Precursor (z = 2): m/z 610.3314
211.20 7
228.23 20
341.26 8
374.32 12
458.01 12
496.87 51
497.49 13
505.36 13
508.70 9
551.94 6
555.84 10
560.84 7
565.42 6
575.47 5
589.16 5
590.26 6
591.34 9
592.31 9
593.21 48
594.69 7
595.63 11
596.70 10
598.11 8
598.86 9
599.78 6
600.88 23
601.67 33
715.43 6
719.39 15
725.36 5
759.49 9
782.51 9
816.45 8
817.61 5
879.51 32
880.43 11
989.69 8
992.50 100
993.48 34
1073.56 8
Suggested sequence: VQLC[+57.0215]TLMNIK
Probability correct: 99%
Could also be: -
Molecular formula: C52H94N14O15S2
Theoretical neutral mass: 1218.6465 Da
Matched intensity: 59%
Protein: Biotin synthase, mitochondrial (BIO2, P32451)
Observed mass: 1218.648 Da
Residues whose order the peaks leave open: T5-L6, N8-I9
Fragment ions: 374.32 = y3 | 505.36 = y4 | 719.39 = y6 | 879.51 = y7 | 992.50 = y8 | 496.87 = y8(2+) | 560.84 = y9(2+) | 228.23 = b2 | 341.26 = b3 | 715.43 = b6 | 1073.56 = b9 | 551.94 = y9-H2O(2+) | 211.20 = b2-NH3 | 601.67 = prec-H2O(2+) | 880.43 = y7 isotope | 993.48 = y8 isotope

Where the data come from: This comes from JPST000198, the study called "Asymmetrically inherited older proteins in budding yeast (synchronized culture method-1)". The sample was taken from Saccharomyces cerevisiae. Experimental condition: material: mother cells; treatment: alpha-factor synchronization; time: one cell cycle after G1 release; fraction: fraction 23. Peptides were produced with trypsin as the protease. Instrument = LTQ Orbitrap. MS2 resolution: low (0.5 m/z tolerance).